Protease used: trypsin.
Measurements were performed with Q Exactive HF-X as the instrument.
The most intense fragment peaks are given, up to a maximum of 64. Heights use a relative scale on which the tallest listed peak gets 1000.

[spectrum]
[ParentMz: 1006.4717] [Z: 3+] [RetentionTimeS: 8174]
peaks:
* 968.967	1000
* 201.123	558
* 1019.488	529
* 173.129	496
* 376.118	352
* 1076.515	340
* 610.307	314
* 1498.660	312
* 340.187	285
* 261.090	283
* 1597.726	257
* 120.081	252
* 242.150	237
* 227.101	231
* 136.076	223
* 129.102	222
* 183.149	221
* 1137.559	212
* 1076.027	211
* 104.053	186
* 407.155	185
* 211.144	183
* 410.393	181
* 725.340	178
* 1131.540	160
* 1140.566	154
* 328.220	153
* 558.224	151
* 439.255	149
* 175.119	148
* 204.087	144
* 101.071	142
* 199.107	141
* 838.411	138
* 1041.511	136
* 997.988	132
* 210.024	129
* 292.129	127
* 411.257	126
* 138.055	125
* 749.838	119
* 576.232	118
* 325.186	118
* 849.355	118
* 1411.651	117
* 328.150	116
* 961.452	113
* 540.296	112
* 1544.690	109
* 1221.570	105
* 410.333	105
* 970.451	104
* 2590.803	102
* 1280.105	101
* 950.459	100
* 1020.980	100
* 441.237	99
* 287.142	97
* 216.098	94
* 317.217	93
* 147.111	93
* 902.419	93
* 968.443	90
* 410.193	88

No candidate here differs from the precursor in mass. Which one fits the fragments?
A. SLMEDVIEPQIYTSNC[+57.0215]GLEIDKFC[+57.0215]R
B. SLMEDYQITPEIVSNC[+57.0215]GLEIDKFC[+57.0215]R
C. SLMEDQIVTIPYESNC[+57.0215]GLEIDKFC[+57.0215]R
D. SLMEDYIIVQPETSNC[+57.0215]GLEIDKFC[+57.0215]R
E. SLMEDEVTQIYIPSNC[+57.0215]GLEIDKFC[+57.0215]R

Final answer: B, SLMEDYQITPEIVSNC[+57.0215]GLEIDKFC[+57.0215]R. Per candidate, the matched b and y ions number 11 for A, 15 for B, 11 for C, 11 for D and 11 for E.

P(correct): 0.99
Assigned peaks:
mz,ion
101.071,imm(Q)
104.053,imm(M)
120.081,imm(F)
136.076,imm(Y)
173.129,a2
175.119,y1
199.107,internal-TP
201.123,b2
227.101,internal-PE
242.150,internal-QI
261.090,internal-ME
292.129,internal-YQ
328.150,internal-TPE
340.187,internal-PEI
376.118,internal-MED
407.155,internal-DYQ
439.255,internal-PEIV
558.224,b5-H2O
576.232,b5
610.307,y4
725.340,y5
749.838,y12^2+
838.411,y6
849.355,b7-H2O
968.967,y16^2+
1019.488,y17^2+
1076.027,y18^2+
1131.540,y19-NH3^2+
1137.559,y9
1221.570,y20^2+
1411.651,y11
1498.660,y12
1597.726,y13